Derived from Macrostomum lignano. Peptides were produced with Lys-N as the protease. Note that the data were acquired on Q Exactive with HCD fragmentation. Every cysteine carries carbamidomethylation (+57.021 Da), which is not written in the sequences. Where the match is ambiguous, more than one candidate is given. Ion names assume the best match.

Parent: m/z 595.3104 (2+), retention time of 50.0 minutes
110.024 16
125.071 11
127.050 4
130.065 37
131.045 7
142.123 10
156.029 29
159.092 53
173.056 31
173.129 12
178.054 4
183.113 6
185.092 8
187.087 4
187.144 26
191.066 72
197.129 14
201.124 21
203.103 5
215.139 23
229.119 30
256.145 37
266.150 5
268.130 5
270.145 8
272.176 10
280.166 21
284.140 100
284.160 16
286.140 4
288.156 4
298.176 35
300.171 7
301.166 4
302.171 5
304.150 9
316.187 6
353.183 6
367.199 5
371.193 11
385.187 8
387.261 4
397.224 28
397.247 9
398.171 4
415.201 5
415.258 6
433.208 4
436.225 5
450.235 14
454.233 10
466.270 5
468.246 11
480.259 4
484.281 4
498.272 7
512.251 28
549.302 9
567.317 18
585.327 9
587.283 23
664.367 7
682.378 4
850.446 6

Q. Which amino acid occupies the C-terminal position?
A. G, glycine.

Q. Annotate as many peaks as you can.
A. 159.092 immonium W; 173.056 y2-H2O; 187.144 a2; 191.066 y2; 197.129 b2-H2O; 215.139 b2; 270.145 internal TVS-H2O; 284.160 internal TTV-H2O; 286.140 y3-H2O; 288.156 internal TVS; 298.176 b3-H2O; 302.171 internal TTV; 304.150 y3; 316.187 b3; 385.187 internal TPW; 387.261 a4; 397.224 internal PWL; 397.247 b4-H2O; 415.201 internal WLD; 415.258 b4; 484.281 b5-H2O; 498.272 internal TPWL; 512.251 internal PWLD; 585.327 b6-H2O; 587.283 y5; 682.378 b7-H2O

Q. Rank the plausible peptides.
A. ITTVSTPWLDG
P(correct): 99%
Other possibilities: none found